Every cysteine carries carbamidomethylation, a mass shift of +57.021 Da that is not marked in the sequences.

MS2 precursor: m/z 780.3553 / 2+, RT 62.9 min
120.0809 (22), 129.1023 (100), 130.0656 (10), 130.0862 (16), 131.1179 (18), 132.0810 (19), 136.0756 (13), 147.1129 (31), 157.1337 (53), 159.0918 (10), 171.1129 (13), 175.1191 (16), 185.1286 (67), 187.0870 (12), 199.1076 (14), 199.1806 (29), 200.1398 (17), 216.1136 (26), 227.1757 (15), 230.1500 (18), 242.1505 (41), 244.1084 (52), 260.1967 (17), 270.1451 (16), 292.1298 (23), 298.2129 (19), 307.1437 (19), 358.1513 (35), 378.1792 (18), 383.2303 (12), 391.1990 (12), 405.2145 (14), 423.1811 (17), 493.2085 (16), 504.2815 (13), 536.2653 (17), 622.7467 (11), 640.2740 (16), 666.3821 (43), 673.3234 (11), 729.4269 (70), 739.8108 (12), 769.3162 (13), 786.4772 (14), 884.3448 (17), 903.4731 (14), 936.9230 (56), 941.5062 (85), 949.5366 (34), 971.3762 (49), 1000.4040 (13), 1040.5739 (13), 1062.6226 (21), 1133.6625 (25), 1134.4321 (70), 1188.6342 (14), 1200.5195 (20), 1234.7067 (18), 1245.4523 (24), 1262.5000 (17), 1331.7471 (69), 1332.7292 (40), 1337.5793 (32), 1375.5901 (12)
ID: ALLQYSDEFDACK - 0.99
Modifications: only the fixed ones | Formula: C68H102N16O24S | Calculated monoisotopic mass: 1558.6974 Da | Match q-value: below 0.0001 | Species: Dicentrarchus labrax | Order not shown by the fragments: A1-L2
Peaks accounted for: {"Imm-F": 120.0809, "y1-H2O": 129.1023, "y1-NH3": 130.0862, "Imm-Y": 136.0756, "y1": 147.1129, "a2": 157.1337, "b2": 185.1286, "b3": 298.2129, "y2": 307.1437, "y3": 378.1792, "internal-LQY": 405.2145, "y4": 493.2085, "y10-H2O^2+": 622.7467, "y5": 640.2740, "y6": 769.3162, "y7": 884.3448, "y8": 971.3762, "y9": 1134.4321, "y10": 1262.5000, "y11": 1375.5901}

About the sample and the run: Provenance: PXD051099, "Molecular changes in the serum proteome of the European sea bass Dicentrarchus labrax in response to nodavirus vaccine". The sample was sourced from Dicentrarchus labrax. The proteins underwent trypsin digestion. The peptides were measured on Orbitrap Exploris 480.